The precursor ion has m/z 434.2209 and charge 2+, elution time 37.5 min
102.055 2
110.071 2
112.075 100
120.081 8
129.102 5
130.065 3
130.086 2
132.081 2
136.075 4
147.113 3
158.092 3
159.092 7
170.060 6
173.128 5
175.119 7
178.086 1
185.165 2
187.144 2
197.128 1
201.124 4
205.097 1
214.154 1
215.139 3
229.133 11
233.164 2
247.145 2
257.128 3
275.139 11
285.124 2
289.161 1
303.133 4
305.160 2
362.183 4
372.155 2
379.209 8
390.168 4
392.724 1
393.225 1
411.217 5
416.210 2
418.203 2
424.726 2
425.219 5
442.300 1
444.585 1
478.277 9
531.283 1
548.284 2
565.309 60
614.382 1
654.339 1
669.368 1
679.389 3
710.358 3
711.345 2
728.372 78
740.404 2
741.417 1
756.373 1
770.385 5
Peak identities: 112.075 [a1]; 120.081 [F immonium]; 136.075 [Y immonium]; 158.092 [y1-NH3]; 175.119 [y1]; 205.097 [GF internal]; 275.139 [a2]; 285.124 [b2-H2O]; 303.133 [b2]; 305.160 [y2-NH3]; 362.183 [y3-NH3]; 372.155 [b3-H2O]; 379.209 [y3]; 390.168 [b3]; 425.219 [precursor-H2O^2+]; 478.277 [y4]; 548.284 [y5-NH3]; 565.309 [y5]; 710.358 [y6-H2O]; 711.345 [y6-NH3]; 728.372 [y6]
First choice: [Acetyl]-PYSVGFR
Reliability: 99%
Modified residues: acetylation on the N-terminus
Elemental formula: C41H58N10O11
Theoretical neutral mass: 866.4287 Da
Mass error: -1.6 ppm
Intensity explained: 76%
Source protein: Ankyrin-1 (ANK1, P16157)
Measured neutral mass: 866.427 Da

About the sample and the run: The material is from Homo sapiens. Protease: trypsin. Fragmentation mode: HCD.